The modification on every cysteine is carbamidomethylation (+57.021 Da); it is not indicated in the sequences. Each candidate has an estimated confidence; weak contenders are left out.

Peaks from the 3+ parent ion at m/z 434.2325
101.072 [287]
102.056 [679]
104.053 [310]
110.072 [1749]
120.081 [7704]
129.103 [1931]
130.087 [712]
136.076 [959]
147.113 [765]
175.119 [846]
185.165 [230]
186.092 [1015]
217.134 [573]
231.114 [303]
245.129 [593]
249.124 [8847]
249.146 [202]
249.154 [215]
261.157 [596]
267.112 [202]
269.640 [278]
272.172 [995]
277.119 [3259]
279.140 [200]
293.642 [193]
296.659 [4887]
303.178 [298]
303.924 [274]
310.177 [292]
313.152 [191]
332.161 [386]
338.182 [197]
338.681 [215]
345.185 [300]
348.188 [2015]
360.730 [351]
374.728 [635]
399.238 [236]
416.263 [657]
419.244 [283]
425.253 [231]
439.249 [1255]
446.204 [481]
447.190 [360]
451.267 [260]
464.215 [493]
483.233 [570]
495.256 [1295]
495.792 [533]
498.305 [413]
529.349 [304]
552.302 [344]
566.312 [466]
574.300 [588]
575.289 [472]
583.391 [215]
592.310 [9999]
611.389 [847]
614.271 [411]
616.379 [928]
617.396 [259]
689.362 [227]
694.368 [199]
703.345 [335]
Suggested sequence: PRDNMASLIQR [0.90]
Elemental formula: C53H93N19O17S | Calculated mass: 1299.6718 Da | Precursor error: +3.0 ppm | Explained intensity: 7% | Bond coverage: 7 of 10 | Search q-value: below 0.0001
Peak labels:
y1	175.12
y2	303.18
y3	416.26
y4	529.35
y5	616.38
b4	483.23
b5	614.27
y3-NH3	399.24
imm Q	101.07
imm M	104.05
Apparently also in the isolation window: LREVLHELYK (3+, m/z 433.92): y1 147.11, y2 310.18, b4 498.31, y4 552.30, b5 611.39, y5 689.36

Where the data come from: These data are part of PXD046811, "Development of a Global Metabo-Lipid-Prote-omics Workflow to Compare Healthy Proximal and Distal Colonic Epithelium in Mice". The origin of the sample is Mus musculus. Experimental condition: genotype: wild type; health: healthy. The digestion used trypsin. Fragmentation was carried out by HCD, with Q Exactive HF-X as the instrument.